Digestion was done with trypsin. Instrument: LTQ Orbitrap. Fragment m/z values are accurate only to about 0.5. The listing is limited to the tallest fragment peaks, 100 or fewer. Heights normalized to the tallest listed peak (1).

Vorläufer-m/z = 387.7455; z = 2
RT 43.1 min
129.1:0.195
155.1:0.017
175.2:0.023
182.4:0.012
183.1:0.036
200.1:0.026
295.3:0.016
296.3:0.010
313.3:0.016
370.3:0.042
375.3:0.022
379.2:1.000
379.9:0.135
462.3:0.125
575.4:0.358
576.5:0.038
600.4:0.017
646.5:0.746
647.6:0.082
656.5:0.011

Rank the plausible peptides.
* KALSSLR (prob. 0.99)

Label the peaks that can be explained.
175.2 y1 | 183.1 b2-NH3 | 200.1 b2 | 295.3 b3-H2O | 313.3 b3 | 375.3 y3 | 379.2 precursor-H2O^2 | 462.3 y4 | 575.4 y5 | 576.5 y5 M+1 | 600.4 b6 | 646.5 y6 | 647.6 y6 M+1

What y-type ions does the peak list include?
y1, y3, y4, y5 and y6.

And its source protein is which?
Aciniform spidroin 1A variant 1 (AcSp1A1, A0A8X6WHC4), residues 485 to 491; the same sequence is also encoded elsewhere (other genes: 1).

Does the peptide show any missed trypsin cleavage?
1, after K1.

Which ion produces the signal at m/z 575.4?
m/z 575.4 = y5; the last 5 residues (LSSLR), charge 1+.